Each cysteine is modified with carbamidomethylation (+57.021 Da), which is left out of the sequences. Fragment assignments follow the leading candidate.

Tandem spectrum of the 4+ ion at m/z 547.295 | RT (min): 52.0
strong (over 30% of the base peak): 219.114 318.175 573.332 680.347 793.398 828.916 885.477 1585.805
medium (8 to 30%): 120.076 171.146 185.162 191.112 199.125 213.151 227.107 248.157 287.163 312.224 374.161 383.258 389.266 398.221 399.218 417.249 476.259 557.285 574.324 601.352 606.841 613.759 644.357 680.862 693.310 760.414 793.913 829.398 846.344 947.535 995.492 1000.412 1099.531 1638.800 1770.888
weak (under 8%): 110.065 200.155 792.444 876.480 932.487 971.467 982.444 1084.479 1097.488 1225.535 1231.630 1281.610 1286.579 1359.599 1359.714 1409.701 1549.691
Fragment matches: 793.398: y13(2+); 680.347: y11(2+); 828.916: y14(2+); 1585.805: y13; 885.477: y15(2+); 219.114: b2; 1099.531: y9; 417.249: b4; 248.157: y2; 995.492: y8-17; 1638.800: y14-18; 1359.714: y11
Best hit: AFVVLAPEFLSHDRDQLTK
Posterior probability: 0.90
Elemental formula: C100H156N26O29
Monoisotopic mass: 2185.1532 Da
Share of listed intensity explained: 40%
Cleavages seen: 7 of 18
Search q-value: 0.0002
Observed mass: 2185.151 Da
Residues whose order the peaks leave open: A1-F2, P7-E8, F9-L10, S11-L17, T18-K19

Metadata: Protein cleavage by trypsin.